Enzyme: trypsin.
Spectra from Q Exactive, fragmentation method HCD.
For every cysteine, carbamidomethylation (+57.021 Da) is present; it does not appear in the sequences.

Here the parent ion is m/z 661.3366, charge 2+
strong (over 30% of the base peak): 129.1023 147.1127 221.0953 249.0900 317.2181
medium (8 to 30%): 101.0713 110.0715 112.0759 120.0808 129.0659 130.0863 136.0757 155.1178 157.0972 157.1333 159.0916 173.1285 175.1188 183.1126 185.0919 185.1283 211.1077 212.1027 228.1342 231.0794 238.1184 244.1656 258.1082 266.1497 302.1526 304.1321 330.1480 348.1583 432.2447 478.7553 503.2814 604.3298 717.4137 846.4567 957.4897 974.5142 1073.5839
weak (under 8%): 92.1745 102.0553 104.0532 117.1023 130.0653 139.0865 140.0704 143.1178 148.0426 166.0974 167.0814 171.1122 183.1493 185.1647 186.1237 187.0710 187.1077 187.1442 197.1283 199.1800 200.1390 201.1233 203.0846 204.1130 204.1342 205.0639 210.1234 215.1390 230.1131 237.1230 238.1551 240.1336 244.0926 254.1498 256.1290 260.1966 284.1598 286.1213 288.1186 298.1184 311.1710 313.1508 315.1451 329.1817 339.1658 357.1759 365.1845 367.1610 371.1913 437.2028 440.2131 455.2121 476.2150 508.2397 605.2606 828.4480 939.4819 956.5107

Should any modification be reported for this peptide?
Yes - oxidation on M1.

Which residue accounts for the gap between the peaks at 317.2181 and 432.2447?
The separation is 115.0266, consistent with aspartate (D) at residue mass 115.0269.

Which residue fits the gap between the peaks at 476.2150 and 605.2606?
Measured gap 129.0456 versus residue mass 129.0426: a match to glutamate (E).

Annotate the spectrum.
147.1127 is y1 +K | 260.1966 is y2 +L | 317.2181 is y3 +G | 432.2447 is y4 +D | 503.2814 is y5 +A | 604.3298 is y6 +T | 717.4137 is y7 +L | 846.4567 is y8 +E | 974.5142 is y9 +Q | 1073.5839 is y10 +V | 249.0900 is b2 +M(ox)T | 348.1583 is b3 +V | 476.2150 is b4 +Q | 605.2606 is b5 +E | 129.1023 is y1-H2O | 130.0863 is y1-NH3 | 828.4480 is y8-H2O | 956.5107 is y9-H2O | 957.4897 is y9-NH3 | 478.7553 is y9-H2O²⁺ | 185.0919 is b2-CH4SO | 231.0794 is b2-H2O | 284.1598 is b3-CH4SO | 330.1480 is b3-H2O | 221.0953 is a2 | 143.1178 is int(GL-CO) | 171.1122 is int(GL) | 173.1285 is int(TV-CO) | 183.1126 is int(TV-H2O) | 187.0710 is int(AD) | 187.1442 is int(LT-CO) | 197.1283 is int(LT-H2O) | 200.1390 is int(VQ-CO) | 201.1233 is int(TV) | 215.1390 is int(LT) | 228.1342 is int(VQ) | 230.1131 is int(QE-CO) | 244.0926 is int(ADG) | 258.1082 is int(QE) | 288.1186 is int(TAD) | 311.1710 is int(TVQ-H2O) | 329.1817 is int(TVQ) | 339.1658 is int(VQE-H2O) | 357.1759 is int(VQE) | 371.1913 is int(QEL) | 101.0713 is imm Q | 102.0553 is imm E | 104.0532 is imm M

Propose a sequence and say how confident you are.
1) M(ox)TVQELTADGLK: confident

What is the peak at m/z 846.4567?
The ion at m/z 846.4567 is y8, corresponding to the last 8 residues (ELTADGLK), charge 1+.

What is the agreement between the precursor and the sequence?
Calculated m/z: 661.3370; error: -0.7 ppm.

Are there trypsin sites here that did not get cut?
Count: 0.